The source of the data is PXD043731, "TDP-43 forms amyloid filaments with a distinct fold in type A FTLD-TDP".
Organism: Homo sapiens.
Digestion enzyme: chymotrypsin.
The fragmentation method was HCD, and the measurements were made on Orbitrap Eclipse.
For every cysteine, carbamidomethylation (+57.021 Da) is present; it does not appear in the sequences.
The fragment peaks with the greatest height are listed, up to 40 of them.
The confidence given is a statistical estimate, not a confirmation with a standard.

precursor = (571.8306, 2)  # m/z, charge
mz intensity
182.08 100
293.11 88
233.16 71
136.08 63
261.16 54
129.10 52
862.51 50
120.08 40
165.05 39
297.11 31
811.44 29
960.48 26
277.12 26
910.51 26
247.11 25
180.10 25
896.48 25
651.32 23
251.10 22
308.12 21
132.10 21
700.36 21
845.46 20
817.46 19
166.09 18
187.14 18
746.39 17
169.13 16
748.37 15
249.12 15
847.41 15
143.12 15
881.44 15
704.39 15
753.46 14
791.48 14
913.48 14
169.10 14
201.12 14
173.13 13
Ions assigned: y1 at 182.08; b2 at 169.10; b8 at 791.48; b9 at 862.51; b5-NH3 2+ at 261.16; imm(Y) at 136.08
Peptide: APKLQGPVAVY - 90%
Mods: none; Chemical formula: C54H87N13O14; Mass error: -2.5 ppm; Share of listed intensity explained: 25%; Bond coverage: 4 of 10; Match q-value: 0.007; From protein: Neural cell adhesion molecule 1 (NCAM1, P13591)